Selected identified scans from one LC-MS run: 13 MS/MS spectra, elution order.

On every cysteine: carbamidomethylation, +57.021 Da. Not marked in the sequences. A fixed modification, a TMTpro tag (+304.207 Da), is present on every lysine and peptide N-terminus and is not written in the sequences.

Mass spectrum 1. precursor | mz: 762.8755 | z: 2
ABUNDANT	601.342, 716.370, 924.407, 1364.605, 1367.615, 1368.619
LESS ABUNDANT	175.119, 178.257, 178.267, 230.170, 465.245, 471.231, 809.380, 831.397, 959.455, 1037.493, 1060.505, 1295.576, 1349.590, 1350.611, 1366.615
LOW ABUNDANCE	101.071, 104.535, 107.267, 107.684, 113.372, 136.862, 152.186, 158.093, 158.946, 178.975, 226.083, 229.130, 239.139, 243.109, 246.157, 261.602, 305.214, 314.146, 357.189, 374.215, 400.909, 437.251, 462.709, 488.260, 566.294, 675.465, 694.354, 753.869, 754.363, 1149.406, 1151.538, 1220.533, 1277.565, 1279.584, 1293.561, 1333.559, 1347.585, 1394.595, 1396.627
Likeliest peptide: CTQDDINQAR - 0.99
Calculated monoisotopic mass: 1523.7323 Da | Observed mass: 1523.736 Da | Order not fixed by the main ion series: none
Peak assignments: 101.071 (imm Q), 158.093 (y1-NH3), 175.119 (y1), 229.130 (y2-NH3), 243.109 (internal NQ), 246.157 (y2), 305.214 (whole tag), 314.146 (internal NQA), 357.189 (y3-NH3), 374.215 (y3), 437.251 (a1), 465.245 (b1), 471.231 (y4-NH3), 488.260 (y4), 566.294 (b2), 601.342 (y5), 694.354 (b3), 716.370 (y6), 753.869 (p-H2O 2+), 754.363 (p-NH3 2+), 809.380 (b4), 831.397 (y7), 924.407 (b5), 959.455 (y8), 1037.493 (b6), 1060.505 (y9), 1151.538 (b7), 1279.584 (b8)

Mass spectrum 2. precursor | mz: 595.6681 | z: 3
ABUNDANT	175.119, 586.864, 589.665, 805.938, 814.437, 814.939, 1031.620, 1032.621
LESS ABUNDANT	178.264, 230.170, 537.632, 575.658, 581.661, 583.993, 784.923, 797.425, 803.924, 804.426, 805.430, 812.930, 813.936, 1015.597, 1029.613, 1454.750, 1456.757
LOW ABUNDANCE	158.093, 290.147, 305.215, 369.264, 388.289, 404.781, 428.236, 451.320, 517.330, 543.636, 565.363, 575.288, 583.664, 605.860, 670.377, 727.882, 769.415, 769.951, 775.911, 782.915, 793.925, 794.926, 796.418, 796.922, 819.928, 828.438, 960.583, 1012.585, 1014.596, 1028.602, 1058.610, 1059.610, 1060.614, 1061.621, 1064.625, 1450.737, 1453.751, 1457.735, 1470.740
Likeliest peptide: KASWEERDR - 0.99
Calculated monoisotopic mass: 1783.9826 Da | Observed mass: 1783.982 Da | Order not fixed by the main ion series: S3-E5
Peak assignments: 158.093 (y1-NH3), 175.119 (y1), 290.147 (y2), 305.215 (whole tag), 369.264 (b1 2+), 404.781 (b2 2+), 428.236 (y3-H2O), 575.288 (y4), 589.665 (p-H2O 3+), 605.860 (b5 2+), 670.377 (b6 2+), 797.425 (b8-NH3 2+), 805.938 (b8 2+), 1064.625 (b4-NH3)

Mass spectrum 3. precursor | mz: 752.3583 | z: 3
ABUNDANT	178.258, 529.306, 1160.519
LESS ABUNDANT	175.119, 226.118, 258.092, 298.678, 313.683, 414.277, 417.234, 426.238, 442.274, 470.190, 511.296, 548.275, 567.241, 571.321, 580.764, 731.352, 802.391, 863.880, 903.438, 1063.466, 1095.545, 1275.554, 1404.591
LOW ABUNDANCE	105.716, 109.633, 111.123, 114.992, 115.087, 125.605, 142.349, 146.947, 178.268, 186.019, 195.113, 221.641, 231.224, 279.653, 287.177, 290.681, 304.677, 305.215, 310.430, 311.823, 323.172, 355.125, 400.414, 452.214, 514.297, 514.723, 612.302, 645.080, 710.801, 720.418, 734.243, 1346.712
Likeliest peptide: HSPPQEDPCTACGPLER - 0.99
Calculated monoisotopic mass: 2254.0431 Da | Observed mass: 2254.053 Da | Order not fixed by the main ion series: P4-Q5, P14-E16
Peak assignments: 175.119 (y1), 195.113 (internal PP), 221.641 (b1 2+), 226.118 (internal PQ), 258.092 (internal PC), 304.677 (b3-H2O 2+), 305.215 (whole tag), 313.683 (b3 2+), 323.172 (internal PPQ), 414.277 (a1), 417.234 (b5-H2O 2+), 426.238 (b5 2+), 442.274 (b1), 452.214 (internal PPQE), 470.190 (internal PQED), 511.296 (b2-H2O), 514.297 (y4), 529.306 (b2), 548.275 (b7 2+), 567.241 (internal PPQED), 571.321 (y5), 580.764 (y10 2+), 731.352 (y6), 802.391 (y7), 863.880 (y15 2+), 903.438 (y8), 1063.466 (y9), 1095.545 (b7), 1160.519 (y10), 1275.554 (y11), 1404.591 (y12)

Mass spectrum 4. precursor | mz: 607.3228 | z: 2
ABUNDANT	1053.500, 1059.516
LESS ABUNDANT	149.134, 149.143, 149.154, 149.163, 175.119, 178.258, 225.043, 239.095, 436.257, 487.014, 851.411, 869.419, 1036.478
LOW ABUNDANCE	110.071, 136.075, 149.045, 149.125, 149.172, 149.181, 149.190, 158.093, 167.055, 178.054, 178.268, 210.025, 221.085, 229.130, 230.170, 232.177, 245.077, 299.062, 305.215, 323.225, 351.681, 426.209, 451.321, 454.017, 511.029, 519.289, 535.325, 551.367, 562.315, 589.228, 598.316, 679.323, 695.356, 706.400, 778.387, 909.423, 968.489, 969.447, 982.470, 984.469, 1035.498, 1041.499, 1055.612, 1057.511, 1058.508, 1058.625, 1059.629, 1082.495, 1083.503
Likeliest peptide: MVCSSVAR - 0.99
Calculated monoisotopic mass: 1212.6280 Da | Observed mass: 1212.631 Da | Order not fixed by the main ion series: none
Peak assignments: 158.093 (y1-NH3), 175.119 (y1), 229.130 (y2-NH3), 305.215 (whole tag), 436.257 (b1), 519.289 (y5), 535.325 (b2), 598.316 (p-H2O 2+), 679.323 (y6), 695.356 (b3), 778.387 (y7), 851.411 (b5-H2O), 869.419 (b5), 968.489 (b6)

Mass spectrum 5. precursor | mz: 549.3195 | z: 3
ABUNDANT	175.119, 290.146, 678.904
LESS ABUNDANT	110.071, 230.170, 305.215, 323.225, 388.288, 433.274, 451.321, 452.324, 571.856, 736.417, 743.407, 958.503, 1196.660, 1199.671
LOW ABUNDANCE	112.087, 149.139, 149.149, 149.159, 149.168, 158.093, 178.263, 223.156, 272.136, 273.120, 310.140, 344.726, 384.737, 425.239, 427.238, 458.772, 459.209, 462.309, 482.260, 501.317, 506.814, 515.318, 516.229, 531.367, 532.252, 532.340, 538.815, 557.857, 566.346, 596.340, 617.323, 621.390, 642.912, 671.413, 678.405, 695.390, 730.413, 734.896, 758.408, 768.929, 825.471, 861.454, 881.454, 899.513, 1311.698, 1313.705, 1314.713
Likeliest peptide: QVRPMLLVDDR - 0.99
Calculated monoisotopic mass: 1644.9306 Da | Observed mass: 1644.937 Da | Order not fixed by the main ion series: none
Peak assignments: 112.087 (imm R-NH3), 158.093 (y1-NH3), 175.119 (y1), 272.136 (y2-H2O), 273.120 (y2-NH3), 290.146 (y2), 305.215 (whole tag), 344.726 (b3 2+), 384.737 (b4-NH3 2+), 433.274 (b1), 458.772 (b5 2+), 515.318 (b6 2+), 532.340 (b2), 571.856 (b7 2+), 617.323 (y5), 621.390 (b8 2+), 671.413 (b3-NH3), 678.904 (b9 2+), 730.413 (y6), 736.417 (b10 2+), 861.454 (y7), 899.513 (b5-NH3), 958.503 (y8)

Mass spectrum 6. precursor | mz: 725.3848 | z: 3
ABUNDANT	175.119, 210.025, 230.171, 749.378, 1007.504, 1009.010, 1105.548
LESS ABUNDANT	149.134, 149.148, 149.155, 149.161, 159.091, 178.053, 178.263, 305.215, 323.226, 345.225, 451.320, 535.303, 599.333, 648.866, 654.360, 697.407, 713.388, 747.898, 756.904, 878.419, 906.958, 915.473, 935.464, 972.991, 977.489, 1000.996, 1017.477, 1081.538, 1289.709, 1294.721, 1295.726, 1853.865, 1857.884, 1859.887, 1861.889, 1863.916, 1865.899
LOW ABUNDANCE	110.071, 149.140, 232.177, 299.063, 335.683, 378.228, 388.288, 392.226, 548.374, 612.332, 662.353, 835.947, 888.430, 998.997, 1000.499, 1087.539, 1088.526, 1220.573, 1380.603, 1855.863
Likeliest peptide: GKCDQVESWMVAR - 0.99
Calculated monoisotopic mass: 2173.1269 Da | Observed mass: 2173.133 Da | Order not fixed by the main ion series: W9-M10, V11-A12
Peak assignments: 159.091 (imm W), 175.119 (y1), 305.215 (whole tag), 345.225 (y3), 535.303 (b4 2+), 599.333 (b5 2+), 648.866 (b6 2+), 713.388 (b7 2+), 747.898 (b8-H2O 2+), 749.378 (y6), 756.904 (b8 2+), 878.419 (y7), 906.958 (y12 2+), 977.489 (y8), 1087.539 (y9-H2O), 1088.526 (y9-NH3), 1105.548 (y9), 1220.573 (y10), 1380.603 (y11)

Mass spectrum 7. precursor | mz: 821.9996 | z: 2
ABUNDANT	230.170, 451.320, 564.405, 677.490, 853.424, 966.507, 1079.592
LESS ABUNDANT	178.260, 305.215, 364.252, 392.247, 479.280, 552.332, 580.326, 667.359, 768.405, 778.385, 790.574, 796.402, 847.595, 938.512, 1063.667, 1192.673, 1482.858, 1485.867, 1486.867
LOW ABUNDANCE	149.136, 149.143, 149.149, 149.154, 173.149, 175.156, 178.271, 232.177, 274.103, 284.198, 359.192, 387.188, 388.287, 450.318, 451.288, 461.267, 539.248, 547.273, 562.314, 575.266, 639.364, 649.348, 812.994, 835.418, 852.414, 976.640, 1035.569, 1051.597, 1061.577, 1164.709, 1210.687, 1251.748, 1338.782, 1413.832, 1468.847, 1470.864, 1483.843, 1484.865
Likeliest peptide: SSTSEGLLLK - 0.99
Calculated monoisotopic mass: 1641.9798 Da | Observed mass: 1641.985 Da | Order not fixed by the main ion series: none
Peak assignments: 274.103 (internal SEG), 284.198 (internal GLL), 305.215 (whole tag), 364.252 (a1), 387.188 (internal SEGL), 392.247 (b1), 451.288 (a2), 451.320 (y1), 461.267 (b2-H2O), 479.280 (b2), 552.332 (a3), 562.314 (b3-H2O), 564.405 (y2), 580.326 (b3), 639.364 (a4), 649.348 (b4-H2O), 667.359 (b4), 677.490 (y3), 768.405 (a5), 778.385 (b5-H2O), 790.574 (y4), 796.402 (b5), 812.994 (p-H2O 2+), 835.418 (b6-H2O), 847.595 (y5), 853.424 (b6), 938.512 (a7), 966.507 (b7), 976.640 (y6), 1051.597 (a8), 1061.577 (b8-H2O), 1063.667 (y7), 1079.592 (b8), 1164.709 (y8), 1192.673 (b9), 1251.748 (y9)

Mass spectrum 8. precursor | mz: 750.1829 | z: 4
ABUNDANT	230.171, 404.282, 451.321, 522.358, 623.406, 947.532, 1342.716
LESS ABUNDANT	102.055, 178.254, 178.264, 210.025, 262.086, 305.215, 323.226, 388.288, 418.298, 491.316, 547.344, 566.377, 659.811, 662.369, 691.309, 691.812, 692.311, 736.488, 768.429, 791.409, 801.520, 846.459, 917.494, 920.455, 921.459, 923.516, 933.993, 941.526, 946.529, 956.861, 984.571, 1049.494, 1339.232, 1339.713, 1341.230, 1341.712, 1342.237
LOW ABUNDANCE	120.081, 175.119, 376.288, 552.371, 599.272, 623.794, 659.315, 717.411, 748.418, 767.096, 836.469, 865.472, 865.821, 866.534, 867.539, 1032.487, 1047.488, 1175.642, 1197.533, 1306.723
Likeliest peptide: VSPEEAIKCEDKFTK - 0.99
Calculated monoisotopic mass: 2996.6999 Da | Observed mass: 2996.702 Da | Order not fixed by the main ion series: P3-E4, C9-D11
Peak assignments: 102.055 (imm E), 120.081 (imm F), 305.215 (whole tag), 376.288 (a1), 404.282 (b1), 451.321 (y1), 491.316 (b2), 552.371 (y2), 566.377 (y4 2+), 717.411 (b4), 767.096 (b12 3+), 768.429 (y7 2+), 836.469 (y13 3+), 846.459 (b5), 865.472 (y14 3+), 917.494 (b6), 933.993 (b11 2+), 984.571 (y8 2+)
Probable second peptide in the scan: LEDEEEM(ox)NAELTAK, 3+, precursor 749.38. Ions: 522.358 (y2), 547.344 (b2), 623.406 (y3), 662.369 (b3), 736.488 (y4), 791.409 (b4), 920.455 (b5), 1049.494 (b6)

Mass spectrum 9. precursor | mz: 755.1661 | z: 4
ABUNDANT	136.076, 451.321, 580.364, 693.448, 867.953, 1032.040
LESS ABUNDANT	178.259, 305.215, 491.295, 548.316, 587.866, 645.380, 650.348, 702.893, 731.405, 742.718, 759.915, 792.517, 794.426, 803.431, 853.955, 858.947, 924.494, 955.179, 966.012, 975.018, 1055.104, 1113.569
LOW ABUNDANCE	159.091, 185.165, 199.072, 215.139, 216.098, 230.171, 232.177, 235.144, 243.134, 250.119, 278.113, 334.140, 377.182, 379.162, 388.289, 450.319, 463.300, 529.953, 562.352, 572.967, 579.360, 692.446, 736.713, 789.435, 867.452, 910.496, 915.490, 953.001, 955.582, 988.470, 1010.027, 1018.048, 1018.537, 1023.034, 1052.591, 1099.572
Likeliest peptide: WGPPKDDGGSEITNYVLEK - 0.99
Calculated monoisotopic mass: 3016.6327 Da | Observed mass: 3016.635 Da | Order not fixed by the main ion series: P3-K5
Peak assignments: 136.076 (imm Y), 159.091 (imm W), 215.139 (internal IT), 216.098 (internal TN), 243.134 (internal EI), 250.119 (internal NY-CO), 278.113 (internal NY), 305.215 (whole tag), 377.182 (internal NYV), 379.162 (internal TNY), 451.321 (y1), 463.300 (a1), 491.295 (b1), 548.316 (b2), 562.352 (y2-H2O), 580.364 (y2), 587.866 (b5 2+), 693.448 (y3), 702.893 (b7 2+), 731.405 (b8 2+), 759.915 (b9 2+), 792.517 (y4), 794.426 (b10-H2O 2+), 803.431 (b10 2+), 858.947 (b11-H2O 2+), 867.953 (b11 2+), 915.490 (b12-H2O 2+), 924.494 (b12 2+), 955.582 (y5), 966.012 (b13-H2O 2+), 975.018 (b13 2+), 1023.034 (b14-H2O 2+), 1032.040 (b14 2+), 1052.591 (y6-NH3), 1113.569 (b15 2+)

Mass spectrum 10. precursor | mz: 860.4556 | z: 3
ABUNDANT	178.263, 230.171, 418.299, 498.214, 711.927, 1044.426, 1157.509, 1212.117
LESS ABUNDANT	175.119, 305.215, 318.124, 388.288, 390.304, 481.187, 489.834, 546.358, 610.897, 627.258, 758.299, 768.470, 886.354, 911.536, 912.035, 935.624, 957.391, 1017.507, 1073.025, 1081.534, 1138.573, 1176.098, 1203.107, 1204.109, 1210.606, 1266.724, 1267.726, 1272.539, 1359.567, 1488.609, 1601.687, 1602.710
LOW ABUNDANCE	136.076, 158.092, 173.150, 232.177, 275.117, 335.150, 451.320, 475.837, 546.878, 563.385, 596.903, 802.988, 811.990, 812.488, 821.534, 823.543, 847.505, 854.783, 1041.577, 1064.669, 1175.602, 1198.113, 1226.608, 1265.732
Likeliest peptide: IQKLESDISAQMEYCR - 0.99
Calculated monoisotopic mass: 2578.3380 Da | Observed mass: 2578.345 Da | Order not fixed by the main ion series: none
Peak assignments: 136.076 (imm Y), 158.092 (y1-NH3), 175.119 (y1), 305.215 (whole tag), 318.124 (y2-NH3), 335.150 (y2), 390.304 (a1), 418.299 (b1), 481.187 (y3-NH3), 489.834 (b3 2+), 498.214 (y3), 546.358 (b2), 610.897 (b5 2+), 627.258 (y4), 711.927 (b7 2+), 758.299 (y5), 768.470 (b8 2+), 802.988 (b9-H2O 2+), 811.990 (b9 2+), 812.488 (b9 2+ iso1), 847.505 (b10 2+), 854.783 (p-NH3 3+), 886.354 (y6), 911.536 (b11 2+), 912.035 (b11 2+ iso1), 957.391 (y7), 1017.507 (y14 2+), 1041.577 (b13 2+), 1044.426 (y8), 1073.025 (y15-NH3 2+), 1081.534 (y15 2+), 1157.509 (y9), 1272.539 (y10), 1359.567 (y11), 1488.609 (y12), 1601.687 (y13)

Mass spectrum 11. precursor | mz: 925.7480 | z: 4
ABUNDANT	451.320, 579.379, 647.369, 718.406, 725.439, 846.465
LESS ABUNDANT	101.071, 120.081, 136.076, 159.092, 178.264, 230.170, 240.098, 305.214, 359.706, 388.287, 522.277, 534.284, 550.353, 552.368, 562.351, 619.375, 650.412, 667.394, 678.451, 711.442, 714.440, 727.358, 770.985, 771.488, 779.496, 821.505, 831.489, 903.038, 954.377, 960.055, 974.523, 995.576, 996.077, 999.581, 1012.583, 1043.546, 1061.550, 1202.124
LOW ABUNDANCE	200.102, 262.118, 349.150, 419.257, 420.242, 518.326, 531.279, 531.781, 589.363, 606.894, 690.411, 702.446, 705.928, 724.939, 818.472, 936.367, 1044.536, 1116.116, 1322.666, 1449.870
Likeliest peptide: DNLAQQSFNMEQANYTIQSLKDTK - 0.99
Calculated monoisotopic mass: 3698.9396 Da | Observed mass: 3698.963 Da | Order not fixed by the main ion series: F8-N9, M10-Q12
Peak assignments: 101.071 (imm Q), 120.081 (imm F), 136.076 (imm Y), 200.102 (internal AQ), 262.118 (internal FN), 305.214 (whole tag), 349.150 (internal SFN), 420.242 (b1), 451.320 (y1), 534.284 (b2), 550.353 (y4 2+), 552.368 (y2), 606.894 (y5 2+), 619.375 (a3), 647.369 (b3), 650.412 (y6 2+), 667.394 (y3), 690.411 (a4), 705.928 (y7-NH3 2+), 714.440 (y7 2+), 718.406 (b4), 770.985 (y8 2+), 771.488 (y8 2+ iso1), 818.472 (a5), 821.505 (y9 2+), 846.465 (b5), 903.038 (y10 2+), 960.055 (y11 2+), 974.523 (b6), 995.576 (y12 2+), 996.077 (y12 2+ iso1), 1043.546 (b7-H2O), 1044.536 (b7-NH3), 1061.550 (b7), 1322.666 (b9)

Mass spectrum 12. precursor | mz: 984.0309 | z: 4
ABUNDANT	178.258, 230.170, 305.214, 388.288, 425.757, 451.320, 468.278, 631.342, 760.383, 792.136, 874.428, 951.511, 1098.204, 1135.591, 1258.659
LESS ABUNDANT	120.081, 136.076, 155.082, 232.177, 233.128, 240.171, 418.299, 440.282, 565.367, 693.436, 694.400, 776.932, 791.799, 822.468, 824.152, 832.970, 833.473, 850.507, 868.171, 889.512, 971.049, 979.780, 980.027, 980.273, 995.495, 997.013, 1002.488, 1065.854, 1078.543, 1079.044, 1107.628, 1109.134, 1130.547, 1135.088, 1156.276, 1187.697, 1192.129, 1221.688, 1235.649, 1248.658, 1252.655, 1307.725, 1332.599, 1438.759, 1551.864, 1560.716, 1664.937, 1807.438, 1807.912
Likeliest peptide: YYENQQSDLDKYIILMTLQDRNEK - 0.99
Calculated monoisotopic mass: 3932.0811 Da | Observed mass: 3932.094 Da | Order not fixed by the main ion series: S7-D8, L9-D10, T17-D20, N22-E23
Peak assignments: 136.076 (imm Y), 305.214 (whole tag), 425.757 (y4 2+), 440.282 (a1), 451.320 (y1), 468.278 (b1), 631.342 (b2), 694.400 (y3), 760.383 (b3), 791.799 (y14 3+), 792.136 (y14 3+ iso1), 832.970 (y11 2+), 833.473 (y4-NH3), 850.507 (y4), 874.428 (b4), 889.512 (y12 2+), 971.049 (y13 2+), 979.780 (p-NH3 4+), 980.027 (p-NH3 4+ iso1), 980.273 (p-NH3 4+ iso2), 997.013 (b11 2+), 1002.488 (b5), 1078.543 (b12 2+), 1079.044 (b12 2+ iso1), 1130.547 (b6), 1135.088 (b13 2+), 1135.591 (b13 2+ iso1), 1307.725 (y8), 1332.599 (b8), 1438.759 (y9), 1560.716 (b10), 1664.937 (y11)

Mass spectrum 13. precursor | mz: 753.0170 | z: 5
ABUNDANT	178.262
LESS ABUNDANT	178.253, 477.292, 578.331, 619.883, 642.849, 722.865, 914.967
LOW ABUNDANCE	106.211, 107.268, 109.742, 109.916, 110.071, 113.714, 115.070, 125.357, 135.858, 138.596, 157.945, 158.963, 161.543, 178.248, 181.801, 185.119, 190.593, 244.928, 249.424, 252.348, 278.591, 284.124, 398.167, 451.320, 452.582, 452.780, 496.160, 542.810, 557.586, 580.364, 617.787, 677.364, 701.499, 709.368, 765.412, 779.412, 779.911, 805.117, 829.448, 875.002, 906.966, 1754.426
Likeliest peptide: LALVHDMAECIVGDIAPADNIPKEEK - 0.90
Calculated monoisotopic mass: 3760.0361 Da | Observed mass: 3760.049 Da | Order not fixed by the main ion series: L1-D6, V12-D14, I15-A16, P17-I21, P22-E24
Peak assignments: 110.071 (imm H), 284.124 (internal PAD), 398.167 (internal PADN), 451.320 (y1), 477.292 (b6 2+), 542.810 (b7 2+), 578.331 (b8 2+), 580.364 (y2), 619.883 (y5 2+), 642.849 (b9 2+), 722.865 (b10 2+), 779.412 (b11 2+), 779.911 (b11 2+ iso1), 875.002 (y10 2+), 914.967 (b14 2+)

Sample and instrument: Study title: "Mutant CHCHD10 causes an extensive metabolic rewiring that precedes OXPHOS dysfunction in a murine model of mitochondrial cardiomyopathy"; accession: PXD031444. The biological material was derived from Mus musculus. Conditions of this sample: material: heart. The proteins had been digested by trypsin. Fragmentation by HCD; spectra measured on Orbitrap Fusion Lumos.